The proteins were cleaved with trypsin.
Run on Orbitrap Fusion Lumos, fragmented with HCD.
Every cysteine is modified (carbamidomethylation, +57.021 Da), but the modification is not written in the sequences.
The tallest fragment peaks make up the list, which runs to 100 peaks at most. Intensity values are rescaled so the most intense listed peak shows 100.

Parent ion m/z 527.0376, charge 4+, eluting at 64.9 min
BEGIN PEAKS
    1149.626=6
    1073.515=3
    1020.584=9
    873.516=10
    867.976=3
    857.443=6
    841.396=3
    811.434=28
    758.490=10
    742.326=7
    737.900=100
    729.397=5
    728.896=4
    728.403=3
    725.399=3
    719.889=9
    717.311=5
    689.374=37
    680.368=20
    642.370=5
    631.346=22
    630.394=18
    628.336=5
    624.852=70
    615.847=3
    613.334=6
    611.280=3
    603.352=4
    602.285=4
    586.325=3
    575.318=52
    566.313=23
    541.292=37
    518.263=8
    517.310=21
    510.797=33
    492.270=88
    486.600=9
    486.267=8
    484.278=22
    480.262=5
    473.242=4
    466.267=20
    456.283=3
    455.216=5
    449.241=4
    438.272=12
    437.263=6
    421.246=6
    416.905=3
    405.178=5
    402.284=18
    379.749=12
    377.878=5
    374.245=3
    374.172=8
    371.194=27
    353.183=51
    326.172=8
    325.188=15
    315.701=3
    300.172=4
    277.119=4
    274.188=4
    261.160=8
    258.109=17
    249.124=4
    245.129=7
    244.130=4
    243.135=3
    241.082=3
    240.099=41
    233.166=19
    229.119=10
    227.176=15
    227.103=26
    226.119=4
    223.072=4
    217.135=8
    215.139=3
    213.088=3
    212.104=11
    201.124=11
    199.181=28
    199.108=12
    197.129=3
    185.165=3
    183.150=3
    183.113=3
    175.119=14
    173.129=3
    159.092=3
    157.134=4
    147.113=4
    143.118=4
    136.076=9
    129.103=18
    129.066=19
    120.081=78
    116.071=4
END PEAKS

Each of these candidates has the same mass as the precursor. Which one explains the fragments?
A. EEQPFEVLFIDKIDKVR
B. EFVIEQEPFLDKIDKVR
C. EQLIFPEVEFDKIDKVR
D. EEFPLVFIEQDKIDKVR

EQLIFPEVEFDKIDKVR, choice C. Matched b and y ions: 10 for A, 11 for B, 28 for C and 10 for D.

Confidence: almost certain, 99%
Fragment matches: 120.081 -> imm. F | 175.119 -> y1 | 199.108 -> int. PE-CO | 199.181 -> int. LI-CO | 201.124 -> int. EV-CO | 217.135 -> int. FP-CO | 227.103 -> int. PE | 227.176 -> int. LI | 229.119 -> int. EV | 233.166 -> int. IF-CO | 240.099 -> b2-H2O | 241.082 -> b2-NH3 | 244.130 -> int. DK | 245.129 -> int. FP | 249.124 -> int. EF-CO | 258.109 -> b2 | 261.160 -> int. IF | 274.188 -> y2 | 277.119 -> int. EF | 315.701 -> y5++ | 326.172 -> int. PEV | 353.183 -> b3-H2O | 371.194 -> b3 | 374.172 -> int. FPE | 374.245 -> int. LIF | 379.749 -> y6++ | 402.284 -> y3 | 416.905 -> y10+++ | 437.263 -> y7++ | 455.216 -> int. PEVE | 456.283 -> a4 | 466.267 -> b4-H2O | 473.242 -> int. FPEV | 484.278 -> b4 | 492.270 -> y12+++ | 510.797 -> y8++ | 517.310 -> y4 | 541.292 -> y13+++ | 566.313 -> y9-H2O++ | 575.318 -> y9++ | 602.285 -> int. PEVEF | 603.352 -> a5 | 613.334 -> b5-H2O | 615.847 -> y10-H2O++ | 624.852 -> y10++ | 630.394 -> y5 | 631.346 -> b5 | 680.368 -> y11-H2O++ | 689.374 -> y11++ | 717.311 -> int. PEVEFD | 728.403 -> b6 | 728.896 -> y12-H2O++ | 729.397 -> y12-H2O++ isotope | 737.900 -> y12++ | 758.490 -> y6 | 811.434 -> y13++ | 857.443 -> b7 | 867.976 -> y14++ | 873.516 -> y7 | 1020.584 -> y8 | 1149.626 -> y9